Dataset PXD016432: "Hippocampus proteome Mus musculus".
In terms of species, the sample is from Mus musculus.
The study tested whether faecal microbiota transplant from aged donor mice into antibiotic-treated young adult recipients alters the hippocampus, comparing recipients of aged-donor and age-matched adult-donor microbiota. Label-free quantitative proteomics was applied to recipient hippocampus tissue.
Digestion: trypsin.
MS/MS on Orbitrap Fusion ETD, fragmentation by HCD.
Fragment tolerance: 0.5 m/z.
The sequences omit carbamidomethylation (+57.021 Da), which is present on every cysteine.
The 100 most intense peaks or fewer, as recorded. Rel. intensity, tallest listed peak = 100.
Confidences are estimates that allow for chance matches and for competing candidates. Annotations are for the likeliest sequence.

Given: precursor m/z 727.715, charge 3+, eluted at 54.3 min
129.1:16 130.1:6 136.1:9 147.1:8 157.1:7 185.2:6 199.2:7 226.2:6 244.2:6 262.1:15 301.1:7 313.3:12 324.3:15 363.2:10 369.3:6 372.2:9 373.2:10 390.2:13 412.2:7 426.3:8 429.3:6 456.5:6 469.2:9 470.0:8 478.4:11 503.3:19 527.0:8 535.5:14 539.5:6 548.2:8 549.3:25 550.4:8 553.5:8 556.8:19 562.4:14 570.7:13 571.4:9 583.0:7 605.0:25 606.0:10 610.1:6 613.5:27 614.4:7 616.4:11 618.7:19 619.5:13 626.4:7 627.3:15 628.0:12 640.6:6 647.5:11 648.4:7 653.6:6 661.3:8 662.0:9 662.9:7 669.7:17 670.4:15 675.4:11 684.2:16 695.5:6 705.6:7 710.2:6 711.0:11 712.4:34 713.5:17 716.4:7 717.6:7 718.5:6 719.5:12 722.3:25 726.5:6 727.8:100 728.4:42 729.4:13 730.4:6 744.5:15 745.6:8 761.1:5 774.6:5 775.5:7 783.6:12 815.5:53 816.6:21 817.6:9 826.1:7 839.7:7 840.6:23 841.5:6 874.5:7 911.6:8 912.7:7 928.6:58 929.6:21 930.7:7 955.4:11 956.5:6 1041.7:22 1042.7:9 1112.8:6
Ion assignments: 147.1 (y1 +K), 262.1 (y2 +D), 390.2 (y3 +Q), 503.3 (y4 +I), 616.4 (y5 +L), 744.5 (y6 +Q), 815.5 (y7 +A), 928.6 (y8 +L), 1041.7 (y9 +L), 1112.8 (y10 +A), 556.8 (y10++), 363.2 (b2 +[Carbamyl]-YR), 549.3 (b4 +GE), 712.4 (b5 +Y), 955.4 (b7 +KD), 478.4 (b7++), 535.5 (b8++ +N), 627.3 (b10++ +AL), 719.5 (b12++ +LA), 783.6 (b13++ +Q), 244.2 (y2-H2O), 372.2 (y3-H2O), 911.6 (y8-NH3), 136.1 (Y immonium), 550.4 (b4 13C), 713.5 (b5 13C), 745.6 (y6 13C), 816.6 (y7 13C), 929.6 (y8 13C), 956.5 (b7 13C), 1042.7 (y9 13C)
Shortlist:
1) [Carbamyl]-YRGEYKDNALLAQLIQDK, probability 80%
Neutral mass: 2180.123 Da